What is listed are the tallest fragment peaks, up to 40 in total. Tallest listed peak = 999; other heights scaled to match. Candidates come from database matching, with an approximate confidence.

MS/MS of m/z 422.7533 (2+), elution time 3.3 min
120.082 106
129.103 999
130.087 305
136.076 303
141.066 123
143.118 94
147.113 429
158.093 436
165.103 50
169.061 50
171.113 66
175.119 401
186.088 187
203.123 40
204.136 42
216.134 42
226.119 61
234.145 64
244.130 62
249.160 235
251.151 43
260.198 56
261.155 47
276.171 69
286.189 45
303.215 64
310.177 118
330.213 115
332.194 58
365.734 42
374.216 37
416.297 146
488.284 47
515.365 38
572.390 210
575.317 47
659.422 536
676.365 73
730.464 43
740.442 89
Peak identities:
y(6)	659.422
a(2)	158.093
y(1)	175.119
y(5)	572.390
b(2)	186.088
y(3)	416.297
y(6)++	330.213
y(2)	303.215
internal-SGV	244.130
internal-SGV-H2O	226.119
b(2)-NH3	169.061
y(2)-NH3	286.189
y(7)	730.464
y(7)++	365.734
y(4)	515.365
Peptide call: NASGVIKR
ID confidence: 99%
Formula: C35H65N13O11; Mass error: -0.7 ppm; Cleavages seen: 7 of 7; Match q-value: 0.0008; Stretches of unproven order: none

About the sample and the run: A chain-elongating enrichment culture dominated by Clostridium kluyveri was grown in batch bioreactors with ethanol as the only substrate (or with added acetate or butyrate) to test whether the catabolic stoichiometry shifts, for example to direct ethanol-to-hexanoate conversion. Whole-cell shotgun proteomics compared biomass from the inoculum with samples taken at the start of later metabolic phases of the ethanol-only batch, each injected in technical replicate. Sample conditions: organism: Clostridium kluyveri-dominated enrichment culture; material: cell pellet; medium: mineral medium. The sample was digested using trypsin. The measurements used Q Exactive as the mass spectrometer and HCD for fragmentation.